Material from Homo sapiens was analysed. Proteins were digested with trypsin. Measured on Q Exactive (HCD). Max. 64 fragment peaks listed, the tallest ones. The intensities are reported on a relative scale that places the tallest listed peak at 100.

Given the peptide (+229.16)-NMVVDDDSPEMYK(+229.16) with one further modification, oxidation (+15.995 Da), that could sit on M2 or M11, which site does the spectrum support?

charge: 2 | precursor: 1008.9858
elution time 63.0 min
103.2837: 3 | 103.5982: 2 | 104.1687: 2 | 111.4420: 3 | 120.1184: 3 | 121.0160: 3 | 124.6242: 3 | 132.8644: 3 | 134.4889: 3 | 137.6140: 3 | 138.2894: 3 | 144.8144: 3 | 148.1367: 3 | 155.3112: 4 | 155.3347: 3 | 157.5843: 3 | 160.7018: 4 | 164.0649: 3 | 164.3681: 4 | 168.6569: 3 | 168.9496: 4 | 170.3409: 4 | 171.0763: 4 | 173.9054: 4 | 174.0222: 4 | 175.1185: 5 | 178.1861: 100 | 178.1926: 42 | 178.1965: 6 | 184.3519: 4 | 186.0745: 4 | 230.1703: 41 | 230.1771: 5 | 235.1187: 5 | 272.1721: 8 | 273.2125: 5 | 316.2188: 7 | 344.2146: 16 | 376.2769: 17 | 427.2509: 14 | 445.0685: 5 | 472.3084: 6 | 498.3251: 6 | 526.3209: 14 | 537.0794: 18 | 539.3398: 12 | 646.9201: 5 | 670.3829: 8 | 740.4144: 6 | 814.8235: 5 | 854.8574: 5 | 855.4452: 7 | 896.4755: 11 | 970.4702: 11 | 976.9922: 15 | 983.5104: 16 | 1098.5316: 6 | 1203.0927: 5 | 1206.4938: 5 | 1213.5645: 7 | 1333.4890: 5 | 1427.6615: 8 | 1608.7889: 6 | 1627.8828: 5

Evidence: y3+ at 670.3829, y5+ at 896.4755 and y6+ at 983.5104. Fits M2. Does not fit M11. M2 bears the modification, and the peptide is (+229.16)-NM(+15.99)VVDDDSPEMYK(+229.16).

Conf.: confident, 99%
Fragment annotation: 230.17 -> intact tag, 316.22 -> a1+, 344.21 -> b1+, 376.28 -> y1+, 427.25 -> b2-CH4SO+, 526.32 -> b3-CH4SO+, 539.34 -> y2+, 670.38 -> y3+, 740.41 -> b5-CH4SO+, 855.45 -> b6-CH4SO+, 896.48 -> y5+, 970.47 -> b7-CH4SO+, 976.99 -> precursor-CH4SO++, 983.51 -> y6+, 1098.53 -> y7+, 1213.56 -> y8+, 1427.66 -> y10+